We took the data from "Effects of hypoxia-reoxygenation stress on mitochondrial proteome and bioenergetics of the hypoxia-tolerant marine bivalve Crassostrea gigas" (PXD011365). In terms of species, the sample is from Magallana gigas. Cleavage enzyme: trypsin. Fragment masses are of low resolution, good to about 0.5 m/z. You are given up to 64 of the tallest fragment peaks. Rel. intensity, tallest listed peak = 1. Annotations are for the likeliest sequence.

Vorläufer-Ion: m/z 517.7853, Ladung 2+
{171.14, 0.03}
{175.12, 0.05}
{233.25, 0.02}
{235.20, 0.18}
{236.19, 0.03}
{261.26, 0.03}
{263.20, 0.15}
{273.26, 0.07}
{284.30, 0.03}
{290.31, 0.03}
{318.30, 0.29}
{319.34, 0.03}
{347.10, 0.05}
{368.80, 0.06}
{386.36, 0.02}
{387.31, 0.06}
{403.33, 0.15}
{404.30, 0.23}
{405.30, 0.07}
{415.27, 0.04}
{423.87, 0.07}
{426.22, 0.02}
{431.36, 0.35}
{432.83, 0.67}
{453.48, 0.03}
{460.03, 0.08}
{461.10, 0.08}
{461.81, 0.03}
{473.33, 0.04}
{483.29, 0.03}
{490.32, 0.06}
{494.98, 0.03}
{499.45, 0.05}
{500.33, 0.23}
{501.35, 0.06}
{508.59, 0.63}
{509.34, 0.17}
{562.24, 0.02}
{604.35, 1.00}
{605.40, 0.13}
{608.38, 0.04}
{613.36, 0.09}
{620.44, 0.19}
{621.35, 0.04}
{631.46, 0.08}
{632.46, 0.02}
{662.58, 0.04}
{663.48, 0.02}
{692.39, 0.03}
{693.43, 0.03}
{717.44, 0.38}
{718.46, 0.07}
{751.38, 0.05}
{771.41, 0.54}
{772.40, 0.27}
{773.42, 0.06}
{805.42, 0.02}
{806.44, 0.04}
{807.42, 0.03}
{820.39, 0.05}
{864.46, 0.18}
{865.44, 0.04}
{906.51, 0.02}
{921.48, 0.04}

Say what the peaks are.
171.14 -> b2, 175.12 -> y1, 273.26 -> y2-NH3, 318.30 -> b3, 387.31 -> y3-NH3, 403.33 -> a4, 404.30 -> y3, 405.30 -> y3 iso1, 431.36 -> b4, 432.83 -> y7²⁺, 490.32 -> a5, 500.33 -> b5-H2O or y4-NH3, 508.59 -> parent-H2O²⁺, 604.35 -> y5, 605.40 -> y5 iso1, 613.36 -> b6-H2O, 631.46 -> b6, 632.46 -> b6 iso1, 717.44 -> y6, 718.46 -> y6 iso1, 864.46 -> y7, 865.44 -> y7 iso1

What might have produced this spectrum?
GLFLSINDR - secure

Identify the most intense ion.
m/z 604.35 is identified as y5, representing the last 5 residues (SINDR), charge 1+.

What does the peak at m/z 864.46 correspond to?
The peak at m/z 864.46 belongs to y7, i.e. the last 7 residues (FLSINDR), charge 1+.

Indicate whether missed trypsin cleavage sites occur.
No site was missed.

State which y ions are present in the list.
y1, y3, y5, y6 and y7.